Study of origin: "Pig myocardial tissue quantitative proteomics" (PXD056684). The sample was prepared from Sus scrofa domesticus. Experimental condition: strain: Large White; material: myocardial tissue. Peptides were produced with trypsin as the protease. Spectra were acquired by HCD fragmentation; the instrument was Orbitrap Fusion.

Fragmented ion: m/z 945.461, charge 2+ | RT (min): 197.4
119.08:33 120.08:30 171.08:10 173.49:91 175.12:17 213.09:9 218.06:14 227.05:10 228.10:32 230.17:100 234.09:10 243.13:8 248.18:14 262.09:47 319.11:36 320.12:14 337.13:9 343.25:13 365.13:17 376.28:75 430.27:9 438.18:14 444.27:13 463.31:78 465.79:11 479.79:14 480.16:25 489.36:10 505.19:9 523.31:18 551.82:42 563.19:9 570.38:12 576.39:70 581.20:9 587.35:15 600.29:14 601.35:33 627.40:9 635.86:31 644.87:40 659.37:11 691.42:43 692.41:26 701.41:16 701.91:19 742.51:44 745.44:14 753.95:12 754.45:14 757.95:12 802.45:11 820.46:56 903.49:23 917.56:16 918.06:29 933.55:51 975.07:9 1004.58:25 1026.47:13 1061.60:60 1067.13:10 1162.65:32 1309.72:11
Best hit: TC(+57.02)GFDFTGALEDISK(+229.16)
How sure: 0.99
Modifications: carbamidomethylation on C2 and a TMT 6/10/11-plex tag on K15 | Calculated monoisotopic mass: 1888.9080 Da | Share of listed intensity explained: 51% | Bond coverage: 12 of 14 | Measured neutral mass: 1888.907 Da | Residues the ladder does not order: T1-C2, F4-D5
Peak annotations: 120.08 = immonium F, 218.06 = C(+57.02)G internal, 230.17 = intact tag, 234.09 = a2+, 243.13 = LE internal, 262.09 = b2+, 319.11 = b3+, 320.12 = GFD internal, 365.13 = C(+57.02)GF internal, 376.28 = y1+, 463.31 = y2+, 480.16 = C(+57.02)GFD internal, 563.19 = b5-H2O+, 576.39 = y3+, 581.20 = b5+, 691.42 = y4+, 802.45 = y5-H2O+, 820.46 = y5+, 933.55 = y6+, 1004.58 = y7+, 1061.60 = y8+, 1162.65 = y9+, 1309.72 = y10+